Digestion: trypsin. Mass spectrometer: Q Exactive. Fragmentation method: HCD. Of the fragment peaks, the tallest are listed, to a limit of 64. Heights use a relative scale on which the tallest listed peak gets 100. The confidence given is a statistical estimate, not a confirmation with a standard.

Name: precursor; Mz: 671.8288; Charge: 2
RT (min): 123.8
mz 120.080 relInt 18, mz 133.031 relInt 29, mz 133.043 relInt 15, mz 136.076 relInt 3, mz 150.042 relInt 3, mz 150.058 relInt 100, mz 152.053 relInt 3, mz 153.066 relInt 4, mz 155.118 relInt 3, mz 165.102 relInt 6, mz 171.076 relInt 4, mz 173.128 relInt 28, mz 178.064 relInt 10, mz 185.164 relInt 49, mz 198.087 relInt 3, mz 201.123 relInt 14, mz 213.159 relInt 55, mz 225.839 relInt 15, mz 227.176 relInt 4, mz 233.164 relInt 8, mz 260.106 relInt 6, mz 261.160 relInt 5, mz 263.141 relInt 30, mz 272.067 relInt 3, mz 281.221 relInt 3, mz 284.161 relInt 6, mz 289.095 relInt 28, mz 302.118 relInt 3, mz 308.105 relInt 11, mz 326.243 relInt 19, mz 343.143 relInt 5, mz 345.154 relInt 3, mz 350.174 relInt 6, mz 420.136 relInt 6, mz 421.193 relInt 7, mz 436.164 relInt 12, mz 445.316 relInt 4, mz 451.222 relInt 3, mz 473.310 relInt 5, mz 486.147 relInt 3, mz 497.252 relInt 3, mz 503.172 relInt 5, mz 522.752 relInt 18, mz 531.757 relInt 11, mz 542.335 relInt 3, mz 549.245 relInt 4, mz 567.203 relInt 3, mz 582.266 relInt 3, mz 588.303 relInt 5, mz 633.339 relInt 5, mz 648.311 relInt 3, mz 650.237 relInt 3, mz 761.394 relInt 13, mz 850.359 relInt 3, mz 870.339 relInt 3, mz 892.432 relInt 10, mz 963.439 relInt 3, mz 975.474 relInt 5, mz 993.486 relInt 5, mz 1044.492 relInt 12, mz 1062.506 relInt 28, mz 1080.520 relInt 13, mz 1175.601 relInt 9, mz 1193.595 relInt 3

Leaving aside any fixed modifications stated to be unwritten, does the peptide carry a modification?
Yes, as follows: carbamidomethylation on C5.

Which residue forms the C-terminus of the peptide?
Residue: methionine (M).

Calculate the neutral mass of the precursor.
The m/z less the proton mass (1.00728), all multiplied by 2, is 1341.643 Da.

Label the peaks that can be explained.
150.06 (y1 +M), 263.14 (y2 +L), 350.17 (y3 +S), 451.22 (y4 +T), 582.27 (y5 +M), 870.34 (y7 +C[Carbamidomethyl]Q), 213.16 (b2 +VL), 326.24 (b3 +L), 473.31 (b4 +F), 633.34 (b5 +C[Carbamidomethyl]), 761.39 (b6 +Q), 892.43 (b7 +M), 993.49 (b8 +T), 1080.52 (b9 +S), 1193.60 (b10 +L), 975.47 (b8-H2O), 1062.51 (b9-H2O), 1175.60 (b10-H2O), 185.16 (a2), 445.32 (a4), 173.13 (int SL-CO), 201.12 (int SL), 227.18 (int LL), 233.16 (int LF-CO), 260.11 (int QM), 261.16 (int LF), 289.10 (int C[Carbamidomethyl]Q), 308.11 (int FC[Carbamidomethyl]), 420.14 (int C[Carbamidomethyl]QM), 436.16 (int FC[Carbamidomethyl]Q), 549.25 (int LFC[Carbamidomethyl]Q), 567.20 (int FC[Carbamidomethyl]QM), 120.08 (Imm-F), 133.04 (Imm-C(cam))

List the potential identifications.
VLLFC[Carbamidomethyl]QMTSLM (99%)

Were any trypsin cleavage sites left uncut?
No missed cleavages.

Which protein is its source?
SWI/SNF-related matrix-associated actin-dependent regulator of chromatin subfamily A member 2 (SMARCA2, P51531), residues 1069 to 1079 (not unique: other genes encoding it, 1).

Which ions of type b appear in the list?
b2, b3, b4, b5, b6, b7, b8, b9 and b10.

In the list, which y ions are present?
y1, y2, y3, y4, y5 and y7.